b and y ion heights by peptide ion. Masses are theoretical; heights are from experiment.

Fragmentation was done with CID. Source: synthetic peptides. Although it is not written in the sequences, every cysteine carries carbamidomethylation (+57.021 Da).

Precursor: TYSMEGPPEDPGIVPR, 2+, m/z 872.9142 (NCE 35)
265.118,1 (b(2))
272.172,13 (y(2))
352.150,2 (b(3))
371.240,25 (y(3))
441.738,1 (y(8)^2)
483.191,1 (b(4))
484.324,1 (y(4))
490.264,1 (y(9)^2)
538.790,13 (y(10)^2)
541.346,2 (y(5))
567.301,3 (y(11)^2)
612.233,9 (b(5))
631.822,3 (y(12)^2)
638.398,82 (y(6))
669.255,11 (b(6))
697.343,5 (y(13)^2)
740.859,15 (y(14)^2)
753.425,13 (y(7))
766.308,2 (b(7))
882.468,2 (y(8))
979.521,9 (y(9))
992.403,7 (b(9))
1076.573,100 (y(10))
1107.430,60 (b(10))
1133.595,83 (y(11))
1204.483,1 (b(11))
1261.504,1 (b(12))
1262.638,17 (y(12))
1374.588,42 (b(13))
1393.678,2 (y(13))
1473.657,47 (b(14))
1480.710,3 (y(14))
1570.709,1 (b(15))

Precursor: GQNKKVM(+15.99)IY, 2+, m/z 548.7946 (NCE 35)
182.081,17 (y(1))
186.087,25 (b(2))
295.165,28 (y(2))
300.130,5 (b(3))
328.198,2 (b(6)^2)
335.186,1 (y(5)^2)
399.233,8 (y(6)^2)
401.716,14 (b(7)^2)
428.225,5 (b(4))
442.201,15 (y(3))
456.255,47 (y(7)^2)
458.258,100 (b(8)^2)
520.284,15 (y(8)^2)
556.320,9 (b(5))
655.389,33 (b(6))
669.364,31 (y(5))
797.459,18 (y(6))
802.424,38 (b(7))
911.502,33 (y(7))
915.508,10 (b(8))

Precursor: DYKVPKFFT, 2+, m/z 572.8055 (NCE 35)
267.134,8 (y(2))
279.098,4 (b(2))
302.160,1 (b(5)^2)
320.179,1 (y(5)^2)
366.208,1 (b(6)^2)
369.713,1 (y(6)^2)
407.193,11 (b(3))
414.202,1 (y(3))
433.760,28 (y(7)^2)
439.742,2 (b(7)^2)
506.261,61 (b(4))
513.276,18 (b(8)^2)
515.292,100 (y(8)^2)
542.297,13 (y(4))
603.314,2 (b(5))
639.350,87 (y(5))
731.409,3 (b(6))
738.419,45 (y(6))
866.513,14 (y(7))
878.477,10 (b(7))
1025.546,5 (b(8))
1029.577,1 (y(8))

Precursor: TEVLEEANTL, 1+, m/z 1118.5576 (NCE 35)
330.166,1 (b(3))
347.193,1 (y(3))
418.230,1 (y(4))
443.250,3 (b(4))
547.272,4 (y(5))
572.293,5 (b(5))
676.315,5 (y(6))
701.335,16 (b(6))
772.372,31 (b(7))
789.399,6 (y(7))
886.415,23 (b(8))
888.467,5 (y(8))
987.463,100 (b(9))
1017.510,1 (y(9))

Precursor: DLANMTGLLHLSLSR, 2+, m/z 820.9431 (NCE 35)
229.118,1 (b(2))
262.151,6 (y(2))
300.155,6 (b(3))
375.235,9 (y(3))
413.251,1 (y(7)^2)
414.198,7 (b(4))
462.267,39 (y(4))
498.303,3 (y(9)^2)
545.239,14 (b(5))
548.827,4 (y(10)^2)
575.351,55 (y(5))
614.348,12 (y(11)^2)
646.286,7 (b(6))
671.369,37 (y(12)^2)
690.371,3 (b(13)^2)
703.308,6 (b(7))
706.888,55 (y(13)^2)
712.410,100 (y(6))
825.494,28 (y(7))
929.476,14 (b(9))
938.578,19 (y(8))
995.600,80 (y(9))
1066.535,33 (b(10))
1096.647,77 (y(10))
1179.619,30 (b(11))
1227.688,22 (y(11))
1266.651,12 (b(12))
1341.731,10 (y(12))
1379.735,10 (b(13))
1412.768,3 (y(13))
1466.767,5 (b(14))

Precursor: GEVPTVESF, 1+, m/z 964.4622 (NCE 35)
286.140,1 (b(3))
382.161,1 (y(3))
383.193,1 (b(4))
481.229,1 (y(4))
484.240,4 (b(5))
582.277,1 (y(5))
583.309,25 (b(6))
679.330,100 (y(6))
712.351,28 (b(7))
778.398,11 (y(7))
799.383,25 (b(8))
907.441,1 (y(8))

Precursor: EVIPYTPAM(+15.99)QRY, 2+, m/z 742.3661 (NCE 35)
229.118,3 (b(2))
338.182,1 (y(2))
342.202,4 (b(3))
391.187,1 (y(6)^2)
439.255,1 (b(4))
441.711,1 (y(7)^2)
466.241,1 (y(3))
523.242,1 (y(8)^2)
571.769,100 (y(9)^2)
602.318,1 (b(5))
613.276,1 (y(4))
628.311,11 (y(10)^2)
651.829,1 (b(11)^2)
677.845,1 (y(11)^2)
684.313,1 (y(5))
703.366,4 (b(6))
781.366,18 (y(6))
800.419,1 (b(7))
871.456,1 (b(8))
882.414,9 (y(7))
1018.491,1 (b(9))
1045.477,1 (y(8))
1142.530,27 (y(9))
1146.550,1 (b(10))
1255.614,1 (y(10))
1302.651,1 (b(11))
1354.682,1 (y(11))